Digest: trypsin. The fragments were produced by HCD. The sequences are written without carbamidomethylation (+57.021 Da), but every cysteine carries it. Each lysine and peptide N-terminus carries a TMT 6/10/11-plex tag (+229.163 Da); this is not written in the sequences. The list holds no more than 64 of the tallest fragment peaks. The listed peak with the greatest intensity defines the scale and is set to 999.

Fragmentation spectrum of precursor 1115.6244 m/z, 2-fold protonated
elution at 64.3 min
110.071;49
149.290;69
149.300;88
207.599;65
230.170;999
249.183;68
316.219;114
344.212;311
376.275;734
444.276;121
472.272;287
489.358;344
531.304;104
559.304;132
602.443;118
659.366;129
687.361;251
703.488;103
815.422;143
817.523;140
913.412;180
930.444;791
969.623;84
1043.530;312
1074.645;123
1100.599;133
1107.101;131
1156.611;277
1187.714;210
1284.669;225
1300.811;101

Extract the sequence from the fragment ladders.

Given a precursor m/z of 1115.6244 and a charge of 2+, the neutral mass equals 2229.234 Da.

y fragments, read from the C-terminus, starting with one water and one proton (19.018):
y1 376.275: +357.257 = K(+229.16)
y2 489.358: +113.083 = L/I
y3 602.443: +113.085 = L/I
y4 703.488: +101.045 = T
y5 817.523: +114.035 = N
y 1187.714: +370.191 = an unassigned stretch
y 1300.811: +113.097 = L/I
End of the y ladder to MH+: 929.43 = an unassigned stretch

The b series is read from the N-terminus and starts from a proton (1.007):
b1 344.212: +343.205 = N with the terminal +229.16
b2 472.272: +128.060 = Q
b3 559.304: +87.032 = S
b4 687.361: +128.057 = Q
b5 815.422: +128.061 = Q
b6 930.444: +115.022 = D
b7 1043.530: +113.086 = L/I
b8 1156.611: +113.081 = L/I
b9 1284.669: +128.058 = Q

b 1284.669 plus y 817.523 differs from the neutral mass plus two protons by 129.06 = E

This spectrum was matched to NQSQQDILQENTILK, which has a computed mass of 2229.237 Da. Telling L from I takes more than these masses.

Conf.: almost certain
Peak assignments: y1 at 376.275, y2 at 489.358, y3 at 602.443, y4 at 703.488, y5 at 817.523, y7 at 1074.645, y8 at 1187.714, y9 at 1300.811, b1 at 344.212, b2 at 472.272, b3 at 559.304, b4 at 687.361, b5 at 815.422, b6 at 930.444, b7 at 1043.530, b8 at 1156.611, b9 at 1284.669, b6-NH3 at 913.412, a1 at 316.219, a2 at 444.276, a3 at 531.304, a4 at 659.366, p-NH3^2 at 1107.101, tag ion at 230.170